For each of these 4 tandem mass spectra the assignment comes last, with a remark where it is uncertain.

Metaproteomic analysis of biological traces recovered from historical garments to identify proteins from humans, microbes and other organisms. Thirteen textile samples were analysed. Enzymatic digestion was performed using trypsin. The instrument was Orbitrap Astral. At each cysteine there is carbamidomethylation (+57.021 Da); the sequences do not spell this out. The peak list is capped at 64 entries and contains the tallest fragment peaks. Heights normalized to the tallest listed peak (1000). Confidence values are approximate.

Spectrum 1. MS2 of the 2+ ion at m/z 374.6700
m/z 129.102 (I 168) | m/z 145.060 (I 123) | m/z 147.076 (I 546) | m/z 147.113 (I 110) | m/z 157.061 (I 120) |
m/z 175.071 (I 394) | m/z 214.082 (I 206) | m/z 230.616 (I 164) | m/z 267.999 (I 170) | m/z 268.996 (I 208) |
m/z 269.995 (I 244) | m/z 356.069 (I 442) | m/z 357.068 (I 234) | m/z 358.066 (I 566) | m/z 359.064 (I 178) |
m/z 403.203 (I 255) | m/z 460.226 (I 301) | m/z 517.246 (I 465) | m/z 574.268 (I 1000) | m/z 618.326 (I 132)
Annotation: int. SG at 145.060; a2 at 147.076; b2-H2O at 157.061; b2 at 175.071; b3-H2O at 214.082; y6++ at 230.616; y5 at 403.203; y6 at 460.226; y7 at 517.246; y8 at 574.268
Ranking:
1) SSGGGGGGGR - 90%
PTMs: none | Formula: C26H45N13O13 | Explained intensity: 59% | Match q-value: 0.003 | Precursor neutral mass: 747.325 Da | Order taken from the database: G6-R10

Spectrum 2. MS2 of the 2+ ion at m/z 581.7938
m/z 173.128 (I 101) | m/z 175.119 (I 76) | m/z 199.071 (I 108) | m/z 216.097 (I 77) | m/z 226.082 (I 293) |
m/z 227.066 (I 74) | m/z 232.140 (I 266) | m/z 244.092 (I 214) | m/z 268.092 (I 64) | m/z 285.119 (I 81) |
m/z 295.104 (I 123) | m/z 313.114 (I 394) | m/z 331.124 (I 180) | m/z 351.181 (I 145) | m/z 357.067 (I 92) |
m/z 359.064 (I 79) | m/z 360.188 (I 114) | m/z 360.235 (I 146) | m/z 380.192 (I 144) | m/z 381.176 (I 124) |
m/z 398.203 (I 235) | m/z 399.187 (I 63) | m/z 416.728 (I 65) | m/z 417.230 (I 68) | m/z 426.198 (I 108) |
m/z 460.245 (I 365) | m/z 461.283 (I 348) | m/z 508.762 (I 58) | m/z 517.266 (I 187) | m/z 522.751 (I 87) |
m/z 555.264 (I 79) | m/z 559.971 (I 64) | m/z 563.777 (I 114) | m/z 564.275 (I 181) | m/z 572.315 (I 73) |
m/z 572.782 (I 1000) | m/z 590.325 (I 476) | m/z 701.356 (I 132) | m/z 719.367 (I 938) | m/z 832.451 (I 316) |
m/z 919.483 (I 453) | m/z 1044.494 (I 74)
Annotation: y1 at 175.119; a2 at 216.097; b2-H2O at 226.082; b2-NH3 at 227.066; y2 at 232.140; b2 at 244.092; b3-H2O at 313.114; b3 at 331.124; y6-H2O++ at 351.181; y6++ at 360.188; y3 at 360.235; y7++ at 416.728; y7++ isotope at 417.230; b4-H2O at 426.198; y8++ at 460.245; y4 at 461.283; y9++ at 517.266; y5-H2O at 572.315; parent-H2O++ at 572.782; y5 at 590.325; y6-H2O at 701.356; y6 at 719.367; y7 at 832.451; y8 at 919.483
Ranking:
1) ENSLEETKGR - 90%
PTMs: none | Formula: C46H79N15O20 | Explained intensity: 78% | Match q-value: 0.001 | Precursor neutral mass: 1161.573 Da | Order taken from the database: none

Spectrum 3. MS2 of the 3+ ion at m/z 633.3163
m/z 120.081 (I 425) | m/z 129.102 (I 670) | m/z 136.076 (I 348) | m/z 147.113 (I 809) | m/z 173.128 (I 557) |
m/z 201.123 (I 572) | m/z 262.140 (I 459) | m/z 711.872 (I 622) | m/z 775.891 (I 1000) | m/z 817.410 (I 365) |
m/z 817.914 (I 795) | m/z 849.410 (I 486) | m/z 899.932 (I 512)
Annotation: y1-H2O at 129.102; imm. Y at 136.076; y1 at 147.113; a2 at 173.128; b2 at 201.123; y2 at 262.140; y13++ at 775.891; y14-CH4SO++ at 817.410; y14++ at 849.410; y15++ at 899.932
Ranking:
1) VTM[Oxidation]QN[Deamidated]LNDRLASYLDK - 40%
2) VTM[Oxidation]QNLN[Deamidated]DRLASYLDK - 30%
3) VTM[Oxidation]Q[Deamidated]NLNDRLASYLDK - 10%
4) other - 20%
Precursor neutral mass: 1896.927 Da

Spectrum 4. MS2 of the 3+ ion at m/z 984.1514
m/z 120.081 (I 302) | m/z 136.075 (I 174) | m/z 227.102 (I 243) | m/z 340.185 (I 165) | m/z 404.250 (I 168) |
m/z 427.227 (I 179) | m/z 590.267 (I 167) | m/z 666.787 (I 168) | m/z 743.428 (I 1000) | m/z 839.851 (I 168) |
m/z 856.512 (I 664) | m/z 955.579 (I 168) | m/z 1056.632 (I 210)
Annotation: imm. F at 120.081; imm. Y at 136.075; int. PE at 227.102; int. LPE at 340.185; y4 at 404.250; b4 at 427.227; b10++ at 590.267; y7 at 743.428; y8 at 856.512; y9 at 955.579; y10 at 1056.632
Ranking:
1) GQQLFHYM[Oxidation]GTSTFSEYTVLPEISVAK via the M+1 peak - 45%
2) GQQIFHYM[Oxidation]GTSTFSEYTVLPEISVAK via the M+1 peak - 45%
Precursor neutral mass: 2949.432 Da (M+1 peak)